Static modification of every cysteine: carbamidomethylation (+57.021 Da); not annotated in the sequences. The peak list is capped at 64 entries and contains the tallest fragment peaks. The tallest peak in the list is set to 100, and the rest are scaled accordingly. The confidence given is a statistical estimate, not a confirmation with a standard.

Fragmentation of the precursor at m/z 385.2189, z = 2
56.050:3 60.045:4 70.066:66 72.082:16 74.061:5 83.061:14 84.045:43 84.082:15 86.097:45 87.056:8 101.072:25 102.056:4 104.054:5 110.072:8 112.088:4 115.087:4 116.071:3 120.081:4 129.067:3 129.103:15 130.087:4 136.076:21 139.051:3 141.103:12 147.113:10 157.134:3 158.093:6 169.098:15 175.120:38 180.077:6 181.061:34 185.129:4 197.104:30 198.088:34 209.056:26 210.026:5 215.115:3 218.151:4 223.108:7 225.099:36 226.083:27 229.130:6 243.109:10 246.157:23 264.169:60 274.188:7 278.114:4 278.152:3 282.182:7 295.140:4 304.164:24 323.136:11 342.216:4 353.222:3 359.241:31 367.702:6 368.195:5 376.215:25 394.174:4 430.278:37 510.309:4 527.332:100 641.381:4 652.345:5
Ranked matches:
1) QNPALAR (prob. 0.99)
Elemental formula: C32H56N12O10; Theoretical neutral mass: 768.4242 Da; Precursor mass error: -1.3 ppm; Share of listed intensity explained: 66%; Bonds covered: 6 of 6; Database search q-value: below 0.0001; From protein: Altered inheritance of mitochondria protein 32 (FUG_LOCUS89415, A0A4E9EB88); Position in protein: 757-763; Organism: Gibberella zeae; Observed mass: 768.423 Da; Order taken from the database: none
Fragment matches: 70.066 Imm-P | 84.045 Imm-Q-17 | 86.097 Imm-L/I | 87.056 Imm-N | 101.072 a1 | 112.088 Imm-R-17 | 141.103 int. PA-28 | 157.134 int. AL-28 | 158.093 y1-17 | 169.098 int. PA | 175.120 y1 | 185.129 int. AL | 215.115 a2 | 225.099 b2-18 | 226.083 b2-17 | 229.130 y2-17 | 243.109 b2 | 246.157 y2 | 264.169 y5(2+) | 282.182 int. PAL | 323.136 b3-17 | 342.216 y3-17 | 353.222 int. PALA | 359.241 y3 | 376.215 precursor-18(2+) | 394.174 b4-17 | 430.278 y4 | 510.309 y5-17 | 527.332 y5 | 641.381 y6

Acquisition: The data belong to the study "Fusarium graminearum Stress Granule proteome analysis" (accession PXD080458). Sample origin: Fusarium graminearum. Sample details: extract: stress granule-enriched fraction. Proteins were digested with trypsin. Mass spectrometer: Q Exactive.